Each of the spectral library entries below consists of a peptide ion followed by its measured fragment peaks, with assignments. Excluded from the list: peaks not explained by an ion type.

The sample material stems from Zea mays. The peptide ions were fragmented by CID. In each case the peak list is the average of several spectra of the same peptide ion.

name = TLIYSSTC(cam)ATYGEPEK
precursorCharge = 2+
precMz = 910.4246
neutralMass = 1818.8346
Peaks
mz:328.216 ab:100 [b3]
mz:373.203 ab:98 [y3]
mz:491.280 ab:60 [b4]
mz:502.241 ab:33 [y4]
mz:559.264 ab:58 [y5]
mz:578.306 ab:81 [b5]
mz:665.274 ab:42 [y12²⁺]
mz:722.329 ab:62 [y6]
mz:746.803 ab:72 [y13²⁺]
mz:748.372 ab:24 [b7-H2O]
mz:803.351 ab:69 [y14²⁺]
mz:823.374 ab:61 [y7]
mz:894.409 ab:45 [y8]
mz:1054.439 ab:54 [y9]
mz:1155.482 ab:35 [y10]
mz:1242.520 ab:47 [y11]
mz:1329.550 ab:69 [y12]
Match probability: 0.99